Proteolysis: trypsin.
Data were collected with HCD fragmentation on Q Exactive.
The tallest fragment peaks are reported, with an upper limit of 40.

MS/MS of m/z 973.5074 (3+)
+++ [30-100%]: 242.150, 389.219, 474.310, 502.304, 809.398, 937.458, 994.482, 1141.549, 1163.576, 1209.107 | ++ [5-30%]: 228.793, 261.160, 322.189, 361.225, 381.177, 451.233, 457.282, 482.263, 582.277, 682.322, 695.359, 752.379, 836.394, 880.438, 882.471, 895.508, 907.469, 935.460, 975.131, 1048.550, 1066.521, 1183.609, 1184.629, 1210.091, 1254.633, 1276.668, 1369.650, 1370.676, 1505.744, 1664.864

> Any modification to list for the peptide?
No, nothing to report.

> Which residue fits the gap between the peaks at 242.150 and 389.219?
The residue matching the gap of 147.069 is phenylalanine (F), residue mass 147.068.

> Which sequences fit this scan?
GALFLPPGEGPFPGVIDLFGGAGGLMEFR 99%

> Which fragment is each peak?
| m/z | ion |
|---|---|
| 322.19 | y2 |
| 451.23 | y3 |
| 582.28 | y4 |
| 695.36 | y5 |
| 752.38 | y6 |
| 809.40 | y7 |
| 880.44 | y8 |
| 937.46 | y9 |
| 994.48 | y10 |
| 1141.55 | y11 |
| 1254.63 | y12 |
| 1369.65 | y13 |
| 1209.11 | y24(2+) |
| 242.15 | b3 |
| 389.22 | b4 |
| 502.30 | b5 |
| 882.47 | b9 |
| 1183.61 | b12 |
| 1664.86 | b17 |
| 361.23 | a4 |
| 474.31 | a5 |
| 261.16 | LF internal |
| 381.18 | PPGE internal |
| 482.26 | PGVID internal |

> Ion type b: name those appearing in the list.
b3, b4, b5, b9, b12 and b17.

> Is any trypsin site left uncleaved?
Missed cleavages: none.

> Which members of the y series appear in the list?
y2, y3, y4, y5, y6, y7, y8, y9, y10, y11, y12, y13 and y24.

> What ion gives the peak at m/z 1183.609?
That's b12 at m/z 1183.609, in other words the first 12 residues (GALFLPPGEGPF), charge 1+.